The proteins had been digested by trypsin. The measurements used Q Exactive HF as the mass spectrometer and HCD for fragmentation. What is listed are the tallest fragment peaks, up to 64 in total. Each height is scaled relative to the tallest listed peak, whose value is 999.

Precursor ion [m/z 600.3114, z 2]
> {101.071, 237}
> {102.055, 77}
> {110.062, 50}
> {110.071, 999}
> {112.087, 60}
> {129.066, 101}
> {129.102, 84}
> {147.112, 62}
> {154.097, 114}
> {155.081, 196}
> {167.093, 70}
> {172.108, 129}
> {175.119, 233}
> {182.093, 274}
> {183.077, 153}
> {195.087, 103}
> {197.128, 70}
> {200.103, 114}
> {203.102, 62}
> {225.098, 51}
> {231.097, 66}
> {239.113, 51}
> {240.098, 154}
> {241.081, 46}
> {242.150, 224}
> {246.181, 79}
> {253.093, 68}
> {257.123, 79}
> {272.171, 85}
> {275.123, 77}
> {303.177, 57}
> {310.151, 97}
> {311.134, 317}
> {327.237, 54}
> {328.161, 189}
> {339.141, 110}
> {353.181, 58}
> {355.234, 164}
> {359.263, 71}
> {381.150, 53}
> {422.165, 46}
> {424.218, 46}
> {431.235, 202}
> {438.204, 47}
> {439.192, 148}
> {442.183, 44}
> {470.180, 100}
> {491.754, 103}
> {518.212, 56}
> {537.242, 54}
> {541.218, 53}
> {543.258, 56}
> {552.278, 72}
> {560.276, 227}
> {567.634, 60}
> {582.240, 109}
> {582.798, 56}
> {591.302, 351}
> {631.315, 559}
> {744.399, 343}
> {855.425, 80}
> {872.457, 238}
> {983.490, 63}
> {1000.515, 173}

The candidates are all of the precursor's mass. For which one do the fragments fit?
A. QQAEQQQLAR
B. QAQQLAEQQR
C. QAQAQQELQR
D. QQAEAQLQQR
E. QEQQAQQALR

Choice B (QAQQLAEQQR).

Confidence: high, 99%
Annotated peaks: 175.12 y1, 303.18 y2, 431.24 y3, 560.28 y4, 631.32 y5, 744.40 y6, 872.46 y7, 1000.52 y8, 200.10 b2, 328.16 b3, 855.43 y7-17, 983.49 y8-17, 491.75 y8-18^2, 182.09 b2-18, 183.08 b2-17, 310.15 b3-18, 311.13 b3-17, 438.20 b4-18, 439.19 b4-17, 552.28 b5-17, 101.07 a1, 172.11 a2, 591.30 precursor-18^2, 242.15 int(QL), 257.12 int(QQ), 102.06 E immonium, 112.09 R-17 immonium